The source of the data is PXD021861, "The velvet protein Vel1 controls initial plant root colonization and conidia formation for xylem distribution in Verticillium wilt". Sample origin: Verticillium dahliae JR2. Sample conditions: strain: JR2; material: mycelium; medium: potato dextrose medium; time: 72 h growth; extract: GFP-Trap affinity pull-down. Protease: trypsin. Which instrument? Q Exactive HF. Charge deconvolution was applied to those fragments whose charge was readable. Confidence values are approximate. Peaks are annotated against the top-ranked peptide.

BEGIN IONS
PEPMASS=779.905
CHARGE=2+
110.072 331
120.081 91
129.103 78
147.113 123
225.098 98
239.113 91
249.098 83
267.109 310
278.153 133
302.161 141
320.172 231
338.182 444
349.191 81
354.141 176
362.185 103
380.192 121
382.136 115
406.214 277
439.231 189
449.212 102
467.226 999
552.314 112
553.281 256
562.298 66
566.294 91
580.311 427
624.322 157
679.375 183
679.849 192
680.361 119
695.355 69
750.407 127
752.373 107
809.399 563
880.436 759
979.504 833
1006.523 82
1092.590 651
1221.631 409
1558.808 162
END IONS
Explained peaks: 110.07 Imm-H; 120.08 Imm-F; 129.10 y1-H2O; 147.11 y1; 225.10 internal-SH; 239.11 internal-HE-CO; 249.10 internal-HE-H2O; 267.11 internal-HE; 278.15 y2; 320.17 b3-H2O; 338.18 b3; 349.19 y3; 354.14 internal-SHE; 362.19 internal-HEI-H2O; 380.19 internal-HEI; 406.21 y4; 439.23 a4; 449.21 b4-H2O; 467.23 b4; 552.31 a5; 553.28 y5; 562.30 b5-H2O; 580.31 b5; 624.32 y6; 679.38 b6; 679.85 y14++; 695.36 y7; 752.37 y8; 809.40 y9; 880.44 y10; 979.50 y11; 1092.59 y12; 1221.63 y13; 1558.81 parent
Call: LSHEIVAGGAAFGAMK (confidence 0.99)
Matched intensity: 93%
Bonds covered: 14 of 15
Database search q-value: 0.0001
Precursor neutral mass: 1557.795 Da
Residues whose order the peaks leave open: L1-S2